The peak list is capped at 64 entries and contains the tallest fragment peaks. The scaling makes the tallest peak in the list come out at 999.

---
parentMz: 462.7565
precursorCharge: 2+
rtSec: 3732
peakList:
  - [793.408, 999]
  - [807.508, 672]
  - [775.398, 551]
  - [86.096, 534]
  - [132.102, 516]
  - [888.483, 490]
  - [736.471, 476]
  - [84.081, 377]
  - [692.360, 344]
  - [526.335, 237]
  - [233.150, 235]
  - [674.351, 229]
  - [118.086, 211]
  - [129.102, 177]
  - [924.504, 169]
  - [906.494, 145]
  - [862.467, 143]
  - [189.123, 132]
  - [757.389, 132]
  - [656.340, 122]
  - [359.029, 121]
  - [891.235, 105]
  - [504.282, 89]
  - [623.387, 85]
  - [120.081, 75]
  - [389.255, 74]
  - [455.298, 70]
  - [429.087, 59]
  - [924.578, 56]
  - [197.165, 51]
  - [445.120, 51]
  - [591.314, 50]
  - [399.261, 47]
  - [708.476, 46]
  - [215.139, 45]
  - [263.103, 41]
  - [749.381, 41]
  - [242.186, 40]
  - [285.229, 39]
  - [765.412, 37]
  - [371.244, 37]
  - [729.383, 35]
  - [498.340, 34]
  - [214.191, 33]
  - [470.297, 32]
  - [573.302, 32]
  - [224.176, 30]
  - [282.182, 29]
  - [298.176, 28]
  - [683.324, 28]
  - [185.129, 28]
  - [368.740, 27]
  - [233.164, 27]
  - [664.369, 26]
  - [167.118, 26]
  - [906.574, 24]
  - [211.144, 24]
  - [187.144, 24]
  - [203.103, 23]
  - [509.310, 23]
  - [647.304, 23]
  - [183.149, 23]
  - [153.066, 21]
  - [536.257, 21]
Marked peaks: {"84.081": "K-NH3 immonium", "86.096": "L/I immonium", "120.081": "F immonium", "132.102": "y1", "203.103": "internal TT", "214.191": "a2", "215.139": "y2-H2O", "224.176": "b2-H2O", "233.150": "y2", "242.186": "b2", "263.103": "internal FD", "371.244": "b3-H2O", "389.255": "b3", "504.282": "b4", "536.257": "y5", "573.302": "b5-H2O", "591.314": "b5", "664.369": "a6", "674.351": "b6-H2O", "683.324": "y6", "692.360": "b6", "765.412": "a7", "775.398": "b7-H2O", "793.408": "b7", "924.504": "p"}
Call: KLFDSTTL
Probability: 99%
Mods: none
Calculated mass: 923.4964 Da
Explained intensity: 53%
Backbone bonds with an ion: 6 of 7
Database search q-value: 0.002
Protein: Eukaryotic translation initiation factor 3 subunit I (EIF3I, Q13347)
Position in protein: 213-220
Taxon: Homo sapiens
Order not shown by the fragments: K1-L2

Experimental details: Material from Homo sapiens was analysed. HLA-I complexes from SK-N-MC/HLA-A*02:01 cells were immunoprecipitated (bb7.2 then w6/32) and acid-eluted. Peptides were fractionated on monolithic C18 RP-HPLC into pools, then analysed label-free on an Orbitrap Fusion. Conditions of this sample: run type: fraction series; strain: SK-N-MC expressing HLA-A*02:01; material: cells; health: Ewing sarcoma; treatment: untreated; extract: HLA class I peptides (bb7.2 immunoprecipitation); fraction: 1. The peptides went into the measurement without being digested by a protease. MS instrument: Orbitrap Fusion.